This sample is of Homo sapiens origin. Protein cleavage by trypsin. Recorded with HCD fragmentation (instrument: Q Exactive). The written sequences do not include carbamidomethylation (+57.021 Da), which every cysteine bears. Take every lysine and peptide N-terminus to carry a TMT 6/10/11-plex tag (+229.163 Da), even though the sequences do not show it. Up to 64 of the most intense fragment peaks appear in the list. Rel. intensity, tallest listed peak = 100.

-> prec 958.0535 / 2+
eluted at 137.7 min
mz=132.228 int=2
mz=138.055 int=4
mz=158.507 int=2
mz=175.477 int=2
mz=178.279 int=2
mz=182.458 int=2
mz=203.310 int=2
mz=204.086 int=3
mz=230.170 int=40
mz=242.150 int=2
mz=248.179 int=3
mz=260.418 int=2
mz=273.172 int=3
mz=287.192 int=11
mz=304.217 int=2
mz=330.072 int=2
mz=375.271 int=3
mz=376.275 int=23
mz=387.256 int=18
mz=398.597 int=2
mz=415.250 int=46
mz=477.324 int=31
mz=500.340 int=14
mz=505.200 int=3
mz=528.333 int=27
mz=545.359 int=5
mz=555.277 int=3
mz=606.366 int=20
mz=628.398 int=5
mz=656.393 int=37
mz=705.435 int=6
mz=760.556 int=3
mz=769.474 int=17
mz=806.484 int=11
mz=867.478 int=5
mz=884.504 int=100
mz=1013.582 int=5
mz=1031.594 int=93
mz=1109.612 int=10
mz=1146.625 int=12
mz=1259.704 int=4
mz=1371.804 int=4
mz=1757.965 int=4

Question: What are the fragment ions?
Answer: {"y(1)": 376.275, "y(2)": 477.324, "y(3)": 606.366, "y(4)": 705.435, "y(5)": 806.484, "y(7)": 1031.594, "y(8)": 1146.625, "y(9)": 1259.704, "b(1)": 287.192, "b(2)": 415.250, "b(3)": 528.333, "b(4)": 656.393, "b(5)": 769.474, "b(6)": 884.504, "b(8)": 1109.612, "y(7)-H2O": 1013.582, "b(6)-NH3": 867.478, "a(2)": 387.256, "a(3)": 500.340, "a(4)": 628.398, "QI internal": 242.150, "PQTVE internal": 555.277, "tag ion": 230.170}

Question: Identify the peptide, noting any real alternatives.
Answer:
1) GQIQLDPQTVETK	90%

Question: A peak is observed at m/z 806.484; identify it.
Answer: The peak at m/z 806.484 is the ion y(5), which here means the last 5 residues (TVETK), charge 1+.

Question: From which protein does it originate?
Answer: Active breakpoint cluster region-related protein (ABR, Q12979), residues 594 to 606.

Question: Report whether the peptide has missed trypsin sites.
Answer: None were missed.